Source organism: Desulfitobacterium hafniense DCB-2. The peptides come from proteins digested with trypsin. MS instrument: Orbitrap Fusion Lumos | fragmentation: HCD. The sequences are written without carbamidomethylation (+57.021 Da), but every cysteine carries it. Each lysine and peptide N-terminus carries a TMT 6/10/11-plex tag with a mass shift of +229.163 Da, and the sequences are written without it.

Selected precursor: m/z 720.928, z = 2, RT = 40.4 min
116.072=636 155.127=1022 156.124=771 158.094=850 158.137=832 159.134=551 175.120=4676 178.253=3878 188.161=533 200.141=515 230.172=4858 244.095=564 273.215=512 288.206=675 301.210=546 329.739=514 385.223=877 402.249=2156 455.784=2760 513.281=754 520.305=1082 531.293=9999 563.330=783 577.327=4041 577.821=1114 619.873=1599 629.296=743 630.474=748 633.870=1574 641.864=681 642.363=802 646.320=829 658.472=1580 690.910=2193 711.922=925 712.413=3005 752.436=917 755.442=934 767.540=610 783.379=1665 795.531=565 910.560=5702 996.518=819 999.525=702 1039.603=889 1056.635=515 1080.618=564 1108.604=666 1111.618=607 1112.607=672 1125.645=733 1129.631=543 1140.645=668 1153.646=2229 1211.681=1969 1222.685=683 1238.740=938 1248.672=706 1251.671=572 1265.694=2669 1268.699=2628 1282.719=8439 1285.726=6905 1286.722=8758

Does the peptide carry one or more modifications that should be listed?
No reportable modification.

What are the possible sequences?
1) AKHDENIR	99%

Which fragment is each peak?
175.12 → y1
288.21 → y2
402.25 → y3
531.29 → y4
646.32 → y5
783.38 → y6
1140.65 → y7
301.21 → b1
658.47 → b2
795.53 → b3
910.56 → b4
455.78 → b4^2
1039.60 → b5
520.31 → b5^2
1153.65 → b6
577.33 → b6^2
633.87 → b7^2
158.09 → y1-NH3
385.22 → y3-NH3
513.28 → y4-H2O
629.30 → y5-NH3
273.22 → a1
630.47 → a2
767.54 → a3
1125.65 → a6
711.92 → prec-H2O^2
712.41 → prec-NH3^2
244.10 → internal-EN
230.17 → tag ion

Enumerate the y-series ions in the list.
y1, y2, y3, y4, y5, y6 and y7.